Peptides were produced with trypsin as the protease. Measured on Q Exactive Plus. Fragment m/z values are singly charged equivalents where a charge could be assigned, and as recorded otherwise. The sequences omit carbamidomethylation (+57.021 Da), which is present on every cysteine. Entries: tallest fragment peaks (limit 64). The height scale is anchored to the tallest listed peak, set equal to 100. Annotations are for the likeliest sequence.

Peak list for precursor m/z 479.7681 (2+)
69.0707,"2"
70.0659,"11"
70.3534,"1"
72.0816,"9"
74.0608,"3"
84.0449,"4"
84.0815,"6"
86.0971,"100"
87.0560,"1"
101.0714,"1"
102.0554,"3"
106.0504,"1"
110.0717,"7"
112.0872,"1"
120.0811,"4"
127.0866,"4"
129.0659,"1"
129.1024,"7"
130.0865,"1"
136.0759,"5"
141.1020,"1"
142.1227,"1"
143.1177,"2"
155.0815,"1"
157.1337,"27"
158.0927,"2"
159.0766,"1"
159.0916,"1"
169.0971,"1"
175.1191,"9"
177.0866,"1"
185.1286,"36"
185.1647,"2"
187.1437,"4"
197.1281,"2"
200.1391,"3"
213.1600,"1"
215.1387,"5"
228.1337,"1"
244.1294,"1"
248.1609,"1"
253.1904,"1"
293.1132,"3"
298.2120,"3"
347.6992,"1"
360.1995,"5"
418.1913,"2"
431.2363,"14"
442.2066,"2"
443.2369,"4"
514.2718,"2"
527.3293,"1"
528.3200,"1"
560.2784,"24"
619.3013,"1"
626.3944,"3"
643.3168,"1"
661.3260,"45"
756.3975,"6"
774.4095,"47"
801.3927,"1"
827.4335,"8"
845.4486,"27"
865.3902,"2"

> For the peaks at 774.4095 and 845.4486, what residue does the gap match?
The gap comes to 71.0391. The residue that fits is alanine (A), residue mass 71.0371.

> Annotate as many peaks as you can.
immonium T at 74.0608 | immonium E-H2O at 84.0449 | immonium L/I at 86.0971 | immonium Q at 101.0714 | immonium E at 102.0554 | immonium R-NH3 at 112.0872 | internal AG at 129.0659 | a2 at 157.1337 | y1-NH3 at 158.0927 | y1 at 175.1191 | b2 at 185.1286 | internal LT-CO at 187.1437 | internal LT-H2O at 197.1281 | internal LT at 215.1387 | b3 at 298.2120 | y3 at 360.1995 | y4 at 431.2363 | y5 at 560.2784 | y6-H2O at 643.3168 | y6 at 661.3260 | y7-H2O at 756.3975 | y7 at 774.4095 | y8-H2O at 827.4335 | y8 at 845.4486

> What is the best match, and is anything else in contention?
IALTEAGQR - 99%